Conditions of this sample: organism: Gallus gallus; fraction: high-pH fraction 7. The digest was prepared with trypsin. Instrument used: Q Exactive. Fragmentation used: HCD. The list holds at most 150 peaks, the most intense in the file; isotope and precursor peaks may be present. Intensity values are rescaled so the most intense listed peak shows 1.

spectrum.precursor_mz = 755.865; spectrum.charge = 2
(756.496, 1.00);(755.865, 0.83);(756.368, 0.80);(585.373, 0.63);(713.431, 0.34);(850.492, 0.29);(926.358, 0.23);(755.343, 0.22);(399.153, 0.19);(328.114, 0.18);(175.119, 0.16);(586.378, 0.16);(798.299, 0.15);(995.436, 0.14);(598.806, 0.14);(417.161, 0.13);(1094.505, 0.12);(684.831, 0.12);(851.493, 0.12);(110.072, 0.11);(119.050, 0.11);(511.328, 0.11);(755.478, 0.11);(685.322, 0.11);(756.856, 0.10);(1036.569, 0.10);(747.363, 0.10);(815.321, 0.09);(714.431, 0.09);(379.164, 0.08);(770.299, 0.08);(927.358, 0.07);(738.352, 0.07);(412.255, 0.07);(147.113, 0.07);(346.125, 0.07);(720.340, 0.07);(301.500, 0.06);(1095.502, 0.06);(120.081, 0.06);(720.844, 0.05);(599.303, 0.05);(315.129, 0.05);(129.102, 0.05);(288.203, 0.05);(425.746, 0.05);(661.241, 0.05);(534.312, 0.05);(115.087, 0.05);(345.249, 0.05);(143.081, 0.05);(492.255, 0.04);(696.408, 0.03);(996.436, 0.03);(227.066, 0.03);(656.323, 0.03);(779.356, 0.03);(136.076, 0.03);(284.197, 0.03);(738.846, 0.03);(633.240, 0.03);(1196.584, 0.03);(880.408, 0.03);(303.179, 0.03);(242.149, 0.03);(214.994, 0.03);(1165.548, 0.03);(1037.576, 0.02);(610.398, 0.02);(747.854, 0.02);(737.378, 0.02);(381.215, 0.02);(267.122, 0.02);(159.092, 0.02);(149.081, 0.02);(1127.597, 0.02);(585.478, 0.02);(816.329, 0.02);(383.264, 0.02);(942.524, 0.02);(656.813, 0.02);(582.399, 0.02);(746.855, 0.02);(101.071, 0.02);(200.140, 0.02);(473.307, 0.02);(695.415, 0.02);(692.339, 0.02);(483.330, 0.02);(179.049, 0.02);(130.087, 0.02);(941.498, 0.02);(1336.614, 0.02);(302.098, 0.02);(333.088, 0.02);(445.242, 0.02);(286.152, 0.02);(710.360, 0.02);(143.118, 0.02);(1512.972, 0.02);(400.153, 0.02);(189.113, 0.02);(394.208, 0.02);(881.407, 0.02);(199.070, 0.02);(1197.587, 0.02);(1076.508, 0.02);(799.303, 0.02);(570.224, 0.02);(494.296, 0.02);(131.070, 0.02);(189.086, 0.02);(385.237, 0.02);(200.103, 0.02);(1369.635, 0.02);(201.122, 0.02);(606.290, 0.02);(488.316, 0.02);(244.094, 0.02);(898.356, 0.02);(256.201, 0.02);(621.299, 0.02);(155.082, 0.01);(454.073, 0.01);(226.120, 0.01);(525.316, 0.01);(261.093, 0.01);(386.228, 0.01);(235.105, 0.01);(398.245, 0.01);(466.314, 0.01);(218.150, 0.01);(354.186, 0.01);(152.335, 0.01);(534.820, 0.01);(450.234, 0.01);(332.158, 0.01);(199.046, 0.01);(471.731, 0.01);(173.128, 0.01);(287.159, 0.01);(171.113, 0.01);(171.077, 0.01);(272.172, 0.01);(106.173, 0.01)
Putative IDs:
#1 AAGDC(+57.02)WHQPSLLR: 0.99
Modifications: carbamidomethylation on C5 | Molecular formula: C65H99N21O19S | Calculated monoisotopic mass: 1509.7147 Da | Matched intensity: 51% | Cleavages seen: 11 of 12 | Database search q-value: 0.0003 | Protein: GC-rich promoter binding protein 1 like 1 (GPBP1L1, E1C977) | Position in protein: 61-73 | Observed mass: 1509.715 Da | Stretches of unproven order: S10-L11
Assigned peaks: 101.071: imm(Q), 110.072: imm(H), 115.087: a2, 143.081: b2, 159.092: imm(W), 173.128: SL-CO internal, 175.119: y1, 200.103: b3, 201.122: SL internal, 226.120: QP internal, 244.094: AGD internal, 288.203: y2, 315.129: b4, 333.088: GDC(+57.02) internal, 425.746: y7++, 488.316: y4, 585.373: y5, 586.378: y5 13C, 598.806: y9++, 599.303: y9++ 13C, 656.323: y10++, 661.241: b6, 684.831: y11++, 695.415: y6-H2O, 696.408: y6-NH3, 713.431: y6, 714.431: y6 13C, 720.340: y12++, 720.844: y12++ 13C, 746.855: precursor-H2O++, 755.865: precursor++, 756.368: precursor++ 13C, 770.299: a7, 798.299: b7, 799.303: b7 13C, 850.492: y7, 851.493: y7 13C, 926.358: b8, 927.358: b8 13C, 1036.569: y8, 1037.576: y8 13C, 1336.614: b12